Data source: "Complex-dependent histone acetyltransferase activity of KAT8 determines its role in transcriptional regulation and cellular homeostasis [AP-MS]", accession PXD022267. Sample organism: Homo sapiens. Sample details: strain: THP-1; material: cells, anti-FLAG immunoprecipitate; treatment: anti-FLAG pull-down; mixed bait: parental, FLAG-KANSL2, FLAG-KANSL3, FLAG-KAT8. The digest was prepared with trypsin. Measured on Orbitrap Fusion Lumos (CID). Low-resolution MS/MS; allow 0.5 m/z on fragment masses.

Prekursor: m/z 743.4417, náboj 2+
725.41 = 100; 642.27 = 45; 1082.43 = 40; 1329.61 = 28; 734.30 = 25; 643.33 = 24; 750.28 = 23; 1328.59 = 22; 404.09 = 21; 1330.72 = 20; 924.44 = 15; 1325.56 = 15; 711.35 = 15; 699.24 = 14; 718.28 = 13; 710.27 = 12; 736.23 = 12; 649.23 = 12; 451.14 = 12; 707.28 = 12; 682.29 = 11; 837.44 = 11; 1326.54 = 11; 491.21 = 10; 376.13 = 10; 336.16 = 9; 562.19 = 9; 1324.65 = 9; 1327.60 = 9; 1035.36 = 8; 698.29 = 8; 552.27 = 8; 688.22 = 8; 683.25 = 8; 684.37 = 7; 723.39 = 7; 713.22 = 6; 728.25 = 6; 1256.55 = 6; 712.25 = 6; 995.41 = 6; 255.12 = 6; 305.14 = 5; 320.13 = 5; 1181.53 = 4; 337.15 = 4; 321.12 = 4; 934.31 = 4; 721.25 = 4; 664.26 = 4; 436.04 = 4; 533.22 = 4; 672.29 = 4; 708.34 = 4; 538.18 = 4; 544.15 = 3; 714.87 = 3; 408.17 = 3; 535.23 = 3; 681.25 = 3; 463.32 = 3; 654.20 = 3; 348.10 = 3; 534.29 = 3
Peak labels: 451.14 y1 +K(tmtpro) | 552.27 y2 +T | 750.28 y4 +PT | 837.44 y5 +S | 924.44 y6 +S | 995.41 y7 +A | 1082.43 y8 +S | 404.09 b1 +(tmtpro)-V | 491.21 b2 +S | 562.19 b3 +A | 649.23 b4 +S | 736.23 b5 +S | 934.31 b7 +PT | 1035.36 b8 +T | 535.23 y2-NH3 | 544.15 b3-H2O | 718.28 b5-H2O | 376.13 a1 | 734.30 precursor-H2O(2+)
Potential peptides:
- (tmtpro)-VSASSPTTK(tmtpro), secure
PTMs: a TMTpro tag on the N-terminus and a TMTpro tag on K9
Chemical formula: C52[13C]14H114N12[15N]4O21
Theoretical neutral mass: 1484.8696 Da
Error: -0.5 ppm
Explained intensity: 33%
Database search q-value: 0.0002
Protein: PHD finger protein 20 (PHF20, Q9BVI0)
Protein's organism: Homo sapiens
Stretches of unproven order: P6-T7